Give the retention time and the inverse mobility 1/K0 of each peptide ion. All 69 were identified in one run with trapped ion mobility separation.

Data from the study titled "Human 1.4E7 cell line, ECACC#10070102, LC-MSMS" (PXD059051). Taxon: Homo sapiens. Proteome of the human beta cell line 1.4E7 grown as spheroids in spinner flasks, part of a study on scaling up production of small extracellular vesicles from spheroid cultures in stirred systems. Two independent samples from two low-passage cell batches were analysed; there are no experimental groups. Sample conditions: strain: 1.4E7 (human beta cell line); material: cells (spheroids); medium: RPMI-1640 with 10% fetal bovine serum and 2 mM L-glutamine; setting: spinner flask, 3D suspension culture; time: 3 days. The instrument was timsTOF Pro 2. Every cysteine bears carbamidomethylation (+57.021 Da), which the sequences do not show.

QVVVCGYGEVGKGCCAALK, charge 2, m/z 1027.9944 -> 1/K0 1.187, RT 20.8 min
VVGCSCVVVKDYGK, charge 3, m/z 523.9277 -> 1/K0 0.812, RT 15.1 min
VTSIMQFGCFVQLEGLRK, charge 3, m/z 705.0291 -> 1/K0 0.912, RT 40.6 min
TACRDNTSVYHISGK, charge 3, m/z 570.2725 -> 1/K0 0.805, RT 9.4 min
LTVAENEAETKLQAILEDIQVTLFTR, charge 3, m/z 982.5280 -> 1/K0 1.185, RT 42.4 min
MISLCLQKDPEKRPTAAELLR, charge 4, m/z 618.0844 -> 1/K0 0.886, RT 28.0 min
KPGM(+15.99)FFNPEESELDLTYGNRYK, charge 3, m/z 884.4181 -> 1/K0 1.090, RT 30.9 min
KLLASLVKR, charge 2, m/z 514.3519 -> 1/K0 0.864, RT 14.2 min
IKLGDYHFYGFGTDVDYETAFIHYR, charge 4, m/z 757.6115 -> 1/K0 0.931, RT 38.0 min
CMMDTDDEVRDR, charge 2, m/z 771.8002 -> 1/K0 0.998, RT 11.7 min
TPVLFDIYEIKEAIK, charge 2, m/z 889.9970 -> 1/K0 1.181, RT 41.6 min
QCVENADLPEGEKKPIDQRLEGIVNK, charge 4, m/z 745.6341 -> 1/K0 0.951, RT 23.4 min
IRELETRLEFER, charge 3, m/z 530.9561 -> 1/K0 0.789, RT 21.2 min
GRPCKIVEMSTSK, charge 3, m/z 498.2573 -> 1/K0 0.763, RT 9.2 min
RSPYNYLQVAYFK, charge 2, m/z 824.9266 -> 1/K0 1.063, RT 32.3 min
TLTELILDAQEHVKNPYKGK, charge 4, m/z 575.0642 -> 1/K0 0.830, RT 34.3 min
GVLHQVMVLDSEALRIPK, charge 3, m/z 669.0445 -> 1/K0 0.937, RT 35.1 min
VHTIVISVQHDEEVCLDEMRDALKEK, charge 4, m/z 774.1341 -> 1/K0 0.946, RT 32.8 min
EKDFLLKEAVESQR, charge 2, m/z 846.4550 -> 1/K0 1.096, RT 22.6 min
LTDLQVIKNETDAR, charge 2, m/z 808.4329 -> 1/K0 1.072, RT 23.1 min
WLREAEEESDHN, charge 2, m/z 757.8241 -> 1/K0 0.967, RT 12.2 min
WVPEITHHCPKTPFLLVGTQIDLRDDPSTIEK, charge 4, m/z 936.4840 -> 1/K0 1.142, RT 34.3 min
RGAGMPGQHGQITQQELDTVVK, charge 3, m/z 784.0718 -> 1/K0 0.910, RT 21.3 min
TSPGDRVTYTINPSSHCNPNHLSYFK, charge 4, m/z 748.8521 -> 1/K0 0.922, RT 22.2 min
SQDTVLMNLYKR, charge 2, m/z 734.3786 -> 1/K0 1.048, RT 27.8 min
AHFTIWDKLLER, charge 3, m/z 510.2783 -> 1/K0 0.788, RT 34.8 min
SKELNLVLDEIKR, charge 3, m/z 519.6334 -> 1/K0 0.800, RT 30.1 min
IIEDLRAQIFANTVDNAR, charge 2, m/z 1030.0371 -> 1/K0 1.168, RT 33.9 min
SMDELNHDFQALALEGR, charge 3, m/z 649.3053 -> 1/K0 0.890, RT 35.2 min
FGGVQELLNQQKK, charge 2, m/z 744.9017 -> 1/K0 1.043, RT 25.8 min
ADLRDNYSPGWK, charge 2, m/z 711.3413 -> 1/K0 0.985, RT 17.7 min
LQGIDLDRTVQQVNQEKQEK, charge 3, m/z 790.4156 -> 1/K0 1.009, RT 24.3 min
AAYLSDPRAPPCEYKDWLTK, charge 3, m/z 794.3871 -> 1/K0 0.914, RT 29.3 min
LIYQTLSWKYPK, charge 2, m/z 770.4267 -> 1/K0 1.065, RT 30.9 min
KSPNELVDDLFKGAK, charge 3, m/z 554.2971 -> 1/K0 0.817, RT 32.4 min
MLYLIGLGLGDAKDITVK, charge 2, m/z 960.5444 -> 1/K0 1.239, RT 41.4 min
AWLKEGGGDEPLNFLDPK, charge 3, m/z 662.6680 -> 1/K0 0.854, RT 35.7 min
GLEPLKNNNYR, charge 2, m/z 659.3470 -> 1/K0 0.929, RT 12.8 min
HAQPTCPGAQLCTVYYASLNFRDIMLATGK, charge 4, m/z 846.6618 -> 1/K0 1.023, RT 42.1 min
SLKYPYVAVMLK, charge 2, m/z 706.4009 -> 1/K0 1.013, RT 32.8 min
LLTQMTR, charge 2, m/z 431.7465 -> 1/K0 0.779, RT 14.2 min
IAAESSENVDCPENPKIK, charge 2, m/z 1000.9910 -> 1/K0 1.144, RT 12.6 min
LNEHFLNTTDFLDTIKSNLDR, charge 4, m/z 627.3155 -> 1/K0 0.880, RT 41.1 min
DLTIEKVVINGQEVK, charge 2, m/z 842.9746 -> 1/K0 1.151, RT 30.8 min
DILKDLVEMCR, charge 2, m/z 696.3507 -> 1/K0 0.969, RT 37.8 min
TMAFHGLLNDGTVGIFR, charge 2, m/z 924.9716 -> 1/K0 1.145, RT 37.4 min
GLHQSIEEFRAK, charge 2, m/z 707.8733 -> 1/K0 1.004, RT 14.7 min
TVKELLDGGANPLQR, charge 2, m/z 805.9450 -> 1/K0 1.047, RT 26.4 min
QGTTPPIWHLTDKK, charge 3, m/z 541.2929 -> 1/K0 0.817, RT 21.9 min
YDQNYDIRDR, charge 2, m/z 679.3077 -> 1/K0 0.938, RT 11.4 min
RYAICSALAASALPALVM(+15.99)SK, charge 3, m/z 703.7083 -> 1/K0 1.022, RT 37.3 min
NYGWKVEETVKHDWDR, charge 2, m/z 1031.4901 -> 1/K0 1.171, RT 23.6 min
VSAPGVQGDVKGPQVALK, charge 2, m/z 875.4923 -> 1/K0 1.092, RT 20.1 min
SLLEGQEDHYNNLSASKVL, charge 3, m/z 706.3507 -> 1/K0 0.866, RT 28.8 min
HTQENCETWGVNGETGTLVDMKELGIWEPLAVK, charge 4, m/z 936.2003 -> 1/K0 1.105, RT 41.0 min
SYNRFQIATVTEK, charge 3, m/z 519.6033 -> 1/K0 0.822, RT 20.9 min
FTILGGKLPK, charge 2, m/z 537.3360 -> 1/K0 0.906, RT 27.3 min
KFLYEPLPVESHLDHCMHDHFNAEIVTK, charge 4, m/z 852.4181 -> 1/K0 1.040, RT 30.7 min
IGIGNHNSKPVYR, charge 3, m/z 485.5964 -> 1/K0 0.762, RT 9.3 min
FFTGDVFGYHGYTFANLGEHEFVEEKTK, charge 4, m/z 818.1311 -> 1/K0 1.004, RT 36.2 min
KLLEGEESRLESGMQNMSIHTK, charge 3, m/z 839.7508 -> 1/K0 1.053, RT 25.0 min
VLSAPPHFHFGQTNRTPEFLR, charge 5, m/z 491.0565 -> 1/K0 0.865, RT 28.6 min
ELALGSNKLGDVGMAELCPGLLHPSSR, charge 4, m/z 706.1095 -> 1/K0 0.933, RT 35.6 min
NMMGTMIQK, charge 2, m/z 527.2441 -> 1/K0 0.840, RT 19.0 min
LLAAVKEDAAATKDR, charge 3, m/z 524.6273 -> 1/K0 0.817, RT 11.9 min
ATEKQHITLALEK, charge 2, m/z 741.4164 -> 1/K0 0.995, RT 15.0 min
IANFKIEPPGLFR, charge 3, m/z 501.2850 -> 1/K0 0.789, RT 34.1 min
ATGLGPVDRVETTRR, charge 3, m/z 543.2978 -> 1/K0 0.824, RT 13.5 min
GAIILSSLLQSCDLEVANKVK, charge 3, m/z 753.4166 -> 1/K0 1.018, RT 39.8 min